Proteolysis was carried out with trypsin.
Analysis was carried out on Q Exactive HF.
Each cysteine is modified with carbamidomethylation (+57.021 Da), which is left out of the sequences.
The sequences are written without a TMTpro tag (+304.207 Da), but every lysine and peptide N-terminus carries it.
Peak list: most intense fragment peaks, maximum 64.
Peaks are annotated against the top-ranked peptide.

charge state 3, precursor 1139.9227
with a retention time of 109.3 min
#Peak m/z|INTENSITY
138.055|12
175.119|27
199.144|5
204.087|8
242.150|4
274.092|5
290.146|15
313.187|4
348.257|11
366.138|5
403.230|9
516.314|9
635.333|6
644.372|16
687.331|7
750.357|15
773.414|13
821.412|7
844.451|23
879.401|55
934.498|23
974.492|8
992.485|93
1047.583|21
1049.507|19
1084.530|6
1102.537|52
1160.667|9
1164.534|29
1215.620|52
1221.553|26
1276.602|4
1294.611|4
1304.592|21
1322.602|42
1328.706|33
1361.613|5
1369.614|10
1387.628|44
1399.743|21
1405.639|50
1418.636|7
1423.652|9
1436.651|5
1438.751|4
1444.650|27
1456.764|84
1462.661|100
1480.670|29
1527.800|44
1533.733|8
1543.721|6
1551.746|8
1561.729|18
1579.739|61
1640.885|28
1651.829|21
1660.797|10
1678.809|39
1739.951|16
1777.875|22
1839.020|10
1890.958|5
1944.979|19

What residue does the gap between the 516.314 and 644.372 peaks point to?
Observed difference: 128.058. Matching residue: glutamine (Q). Residue mass: 128.059.

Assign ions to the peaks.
[(175.119, "y1 +R"), (290.146, "y2 +D"), (403.230, "y3 +L"), (516.314, "y4 +L"), (644.372, "y5 +Q"), (773.414, "y6 +E"), (844.451, "y7 +A"), (1102.537, "y9 +EE"), (1215.620, "y10 +L"), (1328.706, "y11 +L"), (1399.743, "y12 +A"), (1456.764, "y13 +G"), (1527.800, "y14 +A"), (1640.885, "y15 +L"), (1739.951, "y16 +V"), (1839.020, "y17 +V"), (635.333, "b3 +SQD"), (750.357, "b4 +D"), (879.401, "b5 +E"), (992.485, "b6 +I"), (1049.507, "b7 +G"), (1164.534, "b8 +D"), (1221.553, "b9 +G"), (1322.602, "b10 +T"), (1423.652, "b11 +T"), (1480.670, "b12 +G"), (1579.739, "b13 +V"), (1678.809, "b14 +V"), (1777.875, "b15 +V"), (1890.958, "b16 +L"), (1084.530, "y9-H2O"), (1438.751, "y13-H2O"), (1304.592, "b10-H2O"), (1405.639, "b11-H2O"), (1462.661, "b12-H2O"), (1561.729, "b13-H2O"), (1660.797, "b14-H2O"), (1944.979, "b17-NH3"), (1294.611, "a10"), (1551.746, "a13"), (199.144, "internal-VV"), (242.150, "internal-QL"), (313.187, "internal-LAGA")]

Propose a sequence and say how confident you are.
SQDDEIGDGTTGVVVLAGALLEEAEQLLDR
Assignment confidence: 99%
Alternative assignments: nothing close

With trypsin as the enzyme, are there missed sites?
Zero.

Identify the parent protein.
T-complex protein 1 subunit epsilon (Cct5, Q68FQ0), residues 97 to 126 (not unique: other genes encoding it, 1).